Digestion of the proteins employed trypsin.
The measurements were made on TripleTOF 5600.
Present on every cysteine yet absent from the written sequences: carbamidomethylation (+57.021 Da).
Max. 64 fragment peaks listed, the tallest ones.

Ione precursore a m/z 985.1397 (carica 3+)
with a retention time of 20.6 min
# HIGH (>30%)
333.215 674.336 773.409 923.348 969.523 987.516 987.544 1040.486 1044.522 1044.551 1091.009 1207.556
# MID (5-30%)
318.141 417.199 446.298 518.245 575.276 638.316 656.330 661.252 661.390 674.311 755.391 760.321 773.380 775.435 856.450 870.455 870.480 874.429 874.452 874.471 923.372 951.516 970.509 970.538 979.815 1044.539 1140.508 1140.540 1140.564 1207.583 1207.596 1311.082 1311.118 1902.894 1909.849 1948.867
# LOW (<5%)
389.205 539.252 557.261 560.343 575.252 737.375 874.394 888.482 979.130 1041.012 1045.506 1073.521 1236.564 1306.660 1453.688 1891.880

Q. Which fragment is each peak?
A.
333.22: y3+
446.30: y4+
560.34: y5+
661.39: y6+
775.44: y7+
1044.54: y10+
1207.56: y11+
1306.66: y12+
1453.69: y13+
1040.49: y19++
1091.01: y20++
1140.54: y21++
417.20: b4+
518.25: b5+
575.28: b6+
674.34: b7+
773.41: b8+
874.45: b9+
987.54: b10+
1909.85: b18+
1902.89: y18-CH4SO+
1948.87: y18-H2O+
557.26: b6-H2O+
656.33: b7-H2O+
755.39: b8-H2O+
856.45: b9-H2O+
969.52: b10-H2O+
1891.88: b18-H2O+
389.21: a4+
979.13: p-H2O+++
661.25: internal PEGTEM(ox)
970.54: b10-H2O+ M+1

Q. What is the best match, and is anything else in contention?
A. TTDVTGVVTLPEGTEM(ox)VM(diox)PGDNTNISVK
Match confidence: 0.90

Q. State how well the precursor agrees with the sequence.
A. That is an error of +1.0 ppm, since the calculated m/z is 985.1387.